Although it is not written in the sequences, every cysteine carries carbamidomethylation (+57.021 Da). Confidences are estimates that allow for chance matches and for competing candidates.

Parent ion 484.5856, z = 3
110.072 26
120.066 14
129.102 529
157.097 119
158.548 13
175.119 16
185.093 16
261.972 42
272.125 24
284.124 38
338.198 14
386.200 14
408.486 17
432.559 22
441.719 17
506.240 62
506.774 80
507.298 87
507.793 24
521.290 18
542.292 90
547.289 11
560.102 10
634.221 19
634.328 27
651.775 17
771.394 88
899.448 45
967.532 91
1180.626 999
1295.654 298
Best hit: GVDPALQHKAMER
Chance of being right: 99%
Modified residues: none | Molecular formula: C61H102N20O19S | Calculated mass: 1450.7351 Da | Precursor mass error: -0.1 ppm | Intensity explained: 86% | Backbone bonds with an ion: 9 of 12 | Order not shown by the fragments: G1-V2, A10-E12
Peak annotations:
110.072 26 imm. H
120.066 14 ?
129.102 529 a2+
157.097 119 b2+
158.548 13 ?
175.119 16 y1+
185.093 16 ?
261.972 42 ?
272.125 24 b3+
284.124 38 internal DPA
338.198 14 ?
386.200 14 y6++
408.486 17 ?
432.559 22 y11+++
441.719 17 y7-NH3++
506.240 62 y4+
506.774 80 y8++
507.298 87 ?
507.793 24 ?
521.290 18 ?
542.292 90 y9++
547.289 11 ?
560.102 10 ?
634.221 19 ?
634.328 27 y5+
651.775 17 ?
771.394 88 y6+
899.448 45 y7+
967.532 91 ?
1180.626 999 y10+
1295.654 298 y11+

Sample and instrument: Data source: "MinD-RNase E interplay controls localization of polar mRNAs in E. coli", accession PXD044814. Derived from Escherichia coli. The study asks which proteins localize E. coli mRNAs to the cell poles. Polar transcripts tagged with MS2 binding sites, or an untagged binding-site control, were expressed in a minicell-producing strain. Proteins bound to MS2-GFP were pulled down from purified minicells with anti-GFP and identified by LC-MS/MS. Minicells purified and lysed; anti-GFP pull-down of MS2-GFP-bound mRNA-protein complexes; on-bead trypsin digestion, C18 stage tips; nano-UPLC (Easy-nLC1000) 240-min gradient on Q Exactive Plus, HCD; MaxQuant/Perseus analysis. Proteolysis: trypsin. What were the spectra measured on? Q Exactive Plus. Where isotope peaks gave a fragment's charge, it was converted to its singly charged m/z.